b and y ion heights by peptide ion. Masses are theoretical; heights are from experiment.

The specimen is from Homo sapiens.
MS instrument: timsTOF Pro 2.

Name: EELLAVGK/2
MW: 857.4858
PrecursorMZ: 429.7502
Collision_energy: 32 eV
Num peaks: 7
204.134 100 y2
303.203 91 y3
372.177 58 b3
374.240 21 y4
487.324 26 y5
600.408 28 y6
729.451 52 y7

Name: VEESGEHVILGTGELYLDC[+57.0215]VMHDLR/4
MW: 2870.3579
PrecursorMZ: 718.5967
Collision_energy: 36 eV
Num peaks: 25
288.203 74 y2
336.168 80 y5^2
403.230 79 y3
434.196 100 b8^2
465.718 66 y7^2
490.738 62 b9^2
523.231 82 y8^2
540.289 57 y4
579.773 94 y9^2
661.305 91 y10^2
671.329 69 y5
768.316 26 b7
770.398 51 y6
775.888 68 b15^2
867.384 48 b8
889.914 61 y15^2
930.428 55 y7
946.456 41 y16^2
980.468 21 b9
1045.455 11 y8
1093.552 55 b10
1150.574 13 b11
1158.539 49 y9
1257.609 29 y22^2
1321.603 39 y10

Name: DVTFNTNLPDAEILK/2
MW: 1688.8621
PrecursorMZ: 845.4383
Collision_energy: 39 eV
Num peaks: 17
260.197 52 y2
316.150 82 b3
373.281 68 y3
573.361 64 y5
577.262 70 b5
678.309 76 b6
688.388 48 y6
785.440 100 y7
792.352 35 b7
898.524 74 y8
905.436 92 b8
1002.489 25 b9
1012.567 57 y9
1113.615 85 y10
1227.658 64 y11
1317.596 49 b12
1374.726 20 y12